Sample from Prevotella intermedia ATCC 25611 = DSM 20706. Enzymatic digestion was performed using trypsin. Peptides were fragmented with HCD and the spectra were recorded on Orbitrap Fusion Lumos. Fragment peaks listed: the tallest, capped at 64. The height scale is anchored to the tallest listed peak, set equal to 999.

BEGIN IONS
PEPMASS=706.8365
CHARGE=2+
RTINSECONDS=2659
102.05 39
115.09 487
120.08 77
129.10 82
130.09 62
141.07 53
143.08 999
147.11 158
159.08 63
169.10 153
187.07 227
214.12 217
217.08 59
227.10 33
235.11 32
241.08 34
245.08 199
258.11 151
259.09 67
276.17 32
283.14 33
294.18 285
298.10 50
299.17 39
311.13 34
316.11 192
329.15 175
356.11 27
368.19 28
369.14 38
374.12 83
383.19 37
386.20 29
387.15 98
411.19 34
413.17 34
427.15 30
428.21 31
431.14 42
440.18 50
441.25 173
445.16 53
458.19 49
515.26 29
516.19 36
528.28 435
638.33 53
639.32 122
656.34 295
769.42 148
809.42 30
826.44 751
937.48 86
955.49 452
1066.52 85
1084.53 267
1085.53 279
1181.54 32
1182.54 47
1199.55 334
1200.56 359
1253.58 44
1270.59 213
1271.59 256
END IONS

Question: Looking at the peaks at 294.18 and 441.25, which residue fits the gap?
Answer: The match is phenylalanine (F): gap 147.07, residue mass 147.07.

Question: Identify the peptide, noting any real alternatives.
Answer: AAADEEGLQSFFK, probability 99%

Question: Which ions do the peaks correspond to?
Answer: 143.08 [b(2)], 826.44 [y(7)], 115.09 [a(2)], 955.49 [y(8)], 528.28 [y(4)], 1200.56 [y(10) iso1], 1199.55 [y(10)], 656.34 [y(5)], 294.18 [y(2)], 1085.53 [y(9) iso1], 1084.53 [y(9)], 1271.59 [y(11) iso1], 187.07 [internal AD], 214.12 [b(3)], 1270.59 [y(11)], 245.08 [internal DE], 316.11 [internal ADE], 329.15 [b(4)], 441.25 [y(3)], 147.11 [y(1)], 258.11 [internal AAD], 769.42 [y(6)], 639.32 [y(5)-NH3], 387.15 [internal AADE], 937.48 [y(8)-H2O], 1066.52 [y(9)-H2O], 374.12 [internal DEE], 129.10 [y(1)-H2O], 120.08 [Imm-F], 259.09 [internal EE], 159.08 [internal AD-CO], 130.09 [y(1)-NH3], 217.08 [internal DE-CO], 638.33 [y(5)-H2O], 445.16 [internal ADEE], 440.18 [b(5)-H2O], 298.10 [internal ADE-H2O], 458.19 [b(5)], 431.14 [internal DEEG], 102.05 [Imm-E], 299.17 [internal GLQ], 311.13 [b(4)-H2O], 241.08 [internal EE-H2O], 1181.54 [y(10)-H2O], 235.11 [internal SF], 276.17 [y(2)-H2O], 428.21 [internal EGLQ], 809.42 [y(7)-NH3], 386.20 [internal GLQS], 356.11 [internal DEE-H2O]

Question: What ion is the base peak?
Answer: The peak at m/z 143.08 is assigned to b(2), which represents the first 2 residues (AA), charge 1+.

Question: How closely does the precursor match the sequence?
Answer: m/z calculated: 706.8383. Resulting error: -2.5 ppm.

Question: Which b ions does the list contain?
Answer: b2, b3, b4 and b5.

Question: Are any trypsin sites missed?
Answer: No, none.